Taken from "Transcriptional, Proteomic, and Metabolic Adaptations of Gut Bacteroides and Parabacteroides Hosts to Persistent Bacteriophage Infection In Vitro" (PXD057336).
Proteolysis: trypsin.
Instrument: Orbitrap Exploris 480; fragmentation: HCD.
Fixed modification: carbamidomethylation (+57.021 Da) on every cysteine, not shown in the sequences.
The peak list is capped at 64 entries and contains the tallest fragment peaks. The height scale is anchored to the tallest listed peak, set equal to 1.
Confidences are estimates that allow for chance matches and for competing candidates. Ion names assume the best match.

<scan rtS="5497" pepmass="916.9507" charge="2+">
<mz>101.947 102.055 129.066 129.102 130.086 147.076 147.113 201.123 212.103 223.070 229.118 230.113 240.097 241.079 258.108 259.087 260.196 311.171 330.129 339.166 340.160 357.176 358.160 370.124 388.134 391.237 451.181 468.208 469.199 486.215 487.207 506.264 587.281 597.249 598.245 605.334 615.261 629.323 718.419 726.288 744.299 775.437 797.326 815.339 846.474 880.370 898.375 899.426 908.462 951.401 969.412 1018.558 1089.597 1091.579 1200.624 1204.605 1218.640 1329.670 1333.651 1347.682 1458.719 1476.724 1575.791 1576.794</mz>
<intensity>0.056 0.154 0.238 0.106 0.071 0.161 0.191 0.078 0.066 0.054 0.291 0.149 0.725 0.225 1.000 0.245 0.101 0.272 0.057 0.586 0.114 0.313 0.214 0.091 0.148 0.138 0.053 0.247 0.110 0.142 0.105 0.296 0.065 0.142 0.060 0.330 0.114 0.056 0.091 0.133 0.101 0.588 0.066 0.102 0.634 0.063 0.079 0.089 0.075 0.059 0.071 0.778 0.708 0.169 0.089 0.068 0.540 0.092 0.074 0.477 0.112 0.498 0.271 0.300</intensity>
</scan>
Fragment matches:
a1: 102.055
int AG: 129.066
y1-18: 129.102
y1-17: 130.086
y1: 147.113
int VE-28: 201.123
int VE: 229.118
a2: 230.113
b2-18: 240.097
b2-17: 241.079
b2: 258.108
y2: 260.196
int EEA: 330.129
b3-18: 339.166
b3: 357.176
int VEE: 358.160
int EEE-18: 370.124
int EEE: 388.134
y3: 391.237
b4-18: 468.208
b4: 486.215
y4: 506.264
b5-18: 597.249
y5: 605.334
b5: 615.261
y6: 718.419
b6-18: 726.288
b6: 744.299
y7: 775.437
b7-18: 797.326
b7: 815.339
y8: 846.474
b8-18: 898.375
b9-18: 969.412
y10: 1018.558
y11: 1089.597
y12-18: 1200.624
y12: 1218.640
y13-18: 1329.670
y13: 1347.682
y14-18: 1458.719
y14: 1476.724
y15: 1575.791
y15 13C: 1576.794
Sequence: EQVEEEATAAGIVDMIK
Confidence: almost certain
Chemical formula: C77H129N19O30S | Calculated mass: 1831.8873 Da | Error: -0.3 ppm | Intensity explained: 85% | Bond coverage: 14 of 16 | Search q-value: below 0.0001 | Measured neutral mass: 1831.887 Da